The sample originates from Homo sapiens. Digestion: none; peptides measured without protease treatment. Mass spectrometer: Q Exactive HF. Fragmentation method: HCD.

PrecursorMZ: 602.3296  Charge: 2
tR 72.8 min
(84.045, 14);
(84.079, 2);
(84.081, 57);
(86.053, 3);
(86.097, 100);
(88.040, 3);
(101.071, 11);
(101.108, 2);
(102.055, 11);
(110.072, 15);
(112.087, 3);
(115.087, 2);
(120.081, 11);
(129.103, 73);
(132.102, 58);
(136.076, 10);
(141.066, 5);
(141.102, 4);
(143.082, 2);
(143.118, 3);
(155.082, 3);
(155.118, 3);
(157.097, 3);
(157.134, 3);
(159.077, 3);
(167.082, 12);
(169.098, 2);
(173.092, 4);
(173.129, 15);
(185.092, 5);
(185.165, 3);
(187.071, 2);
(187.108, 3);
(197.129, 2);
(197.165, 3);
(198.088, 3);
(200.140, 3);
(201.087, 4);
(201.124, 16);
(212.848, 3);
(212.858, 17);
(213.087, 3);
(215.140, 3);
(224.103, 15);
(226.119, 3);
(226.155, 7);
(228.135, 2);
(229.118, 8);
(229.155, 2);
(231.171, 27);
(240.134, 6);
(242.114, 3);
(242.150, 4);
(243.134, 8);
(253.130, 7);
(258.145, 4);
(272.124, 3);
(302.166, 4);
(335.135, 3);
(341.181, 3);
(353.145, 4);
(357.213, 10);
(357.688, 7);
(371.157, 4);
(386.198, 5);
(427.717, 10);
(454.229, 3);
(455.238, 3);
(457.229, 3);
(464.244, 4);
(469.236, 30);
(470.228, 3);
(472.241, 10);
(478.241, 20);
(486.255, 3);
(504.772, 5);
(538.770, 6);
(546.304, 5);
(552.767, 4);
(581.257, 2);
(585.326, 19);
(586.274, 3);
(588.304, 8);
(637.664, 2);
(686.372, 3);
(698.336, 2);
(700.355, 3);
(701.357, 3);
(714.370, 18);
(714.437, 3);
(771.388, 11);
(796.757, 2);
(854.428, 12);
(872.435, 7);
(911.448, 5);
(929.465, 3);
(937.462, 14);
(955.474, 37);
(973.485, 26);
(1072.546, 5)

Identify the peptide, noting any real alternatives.
KEVDIEGTTVI
Conf.: 99%

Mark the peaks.
immonium L/I = 86.097, y1 = 132.102, immonium K-NH3 = 84.081, b9-H2O = 955.474, y2 = 231.171, b9 = 973.485, b9-H2O++ = 478.241, b5 = 585.326, b6 = 714.370, TV internal = 201.124, TV-CO internal = 173.129, immonium E-H2O = 84.045, b8-H2O = 854.428, b7 = 771.388, immonium E = 102.055, b4 = 472.241, b8-H2O++ = 427.717, b3 = 357.213, IE internal = 243.134, EV internal = 229.118, b8 = 872.435, b6++ = 357.688, b2-H2O = 240.134, b10 = 1072.546, b7++ = 386.198, GT-H2O internal = 141.066, b2 = 258.145, GT internal = 159.077, EVDI internal = 457.229, b4-H2O = 454.229, IE-CO internal = 215.140, immonium D = 88.040, a6 = 686.372, a1 = 101.108, EG internal = 187.071

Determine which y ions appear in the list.
y1 and y2.